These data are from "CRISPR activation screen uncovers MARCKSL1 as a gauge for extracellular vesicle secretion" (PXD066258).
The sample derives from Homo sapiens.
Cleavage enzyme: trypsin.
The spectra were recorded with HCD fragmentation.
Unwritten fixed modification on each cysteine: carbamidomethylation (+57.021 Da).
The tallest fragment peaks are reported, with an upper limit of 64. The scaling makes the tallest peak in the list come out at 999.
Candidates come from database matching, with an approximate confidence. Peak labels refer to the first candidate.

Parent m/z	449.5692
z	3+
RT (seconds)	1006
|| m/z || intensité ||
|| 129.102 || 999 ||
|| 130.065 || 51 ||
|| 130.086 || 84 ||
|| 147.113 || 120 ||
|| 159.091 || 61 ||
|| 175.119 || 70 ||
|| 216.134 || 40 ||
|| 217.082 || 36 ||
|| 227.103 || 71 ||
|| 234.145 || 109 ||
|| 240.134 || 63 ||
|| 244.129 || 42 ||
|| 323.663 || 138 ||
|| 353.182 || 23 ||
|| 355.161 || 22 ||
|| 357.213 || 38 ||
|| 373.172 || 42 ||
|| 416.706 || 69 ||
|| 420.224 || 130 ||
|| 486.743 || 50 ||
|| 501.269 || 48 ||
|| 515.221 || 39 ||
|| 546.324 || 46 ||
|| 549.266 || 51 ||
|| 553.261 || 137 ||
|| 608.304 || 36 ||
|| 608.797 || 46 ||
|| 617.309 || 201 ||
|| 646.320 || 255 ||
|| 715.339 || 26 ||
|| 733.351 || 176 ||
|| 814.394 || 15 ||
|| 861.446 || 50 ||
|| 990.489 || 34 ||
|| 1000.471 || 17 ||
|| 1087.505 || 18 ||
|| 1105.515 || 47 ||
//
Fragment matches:
y1 +K: 147.11
y2 +S: 234.15
y3 +W: 420.22
y4 +E: 549.27
y5 +P: 646.32
y5^2: 323.66
y6 +S: 733.35
y7 +K: 861.45
y8 +E: 990.49
y9 +D: 1105.52
y9^2: 553.26
y10^2 +K: 617.31
b3 +IKD: 357.21
y1-H2O: 129.10
y1-NH3: 130.09
y2-H2O: 216.13
y6-H2O: 715.34
y8-H2O^2: 486.74
y9-H2O: 1087.51
y10-H2O^2: 608.30
y10-NH3^2: 608.80
PE internal: 227.10
KD internal: 244.13
KDE-H2O internal: 355.16
KDE internal: 373.17
KDEK internal: 501.27
immonium W: 159.09
Candidates:
* IKDEKSPEWSK (very high, 99%)
PTMs: none
Matched intensity: 88%
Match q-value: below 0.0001
Protein: Cytoskeleton-associated protein 5 (CKAP5, Q14008)
Taxon: Homo sapiens
Neutral mass: 1345.686 Da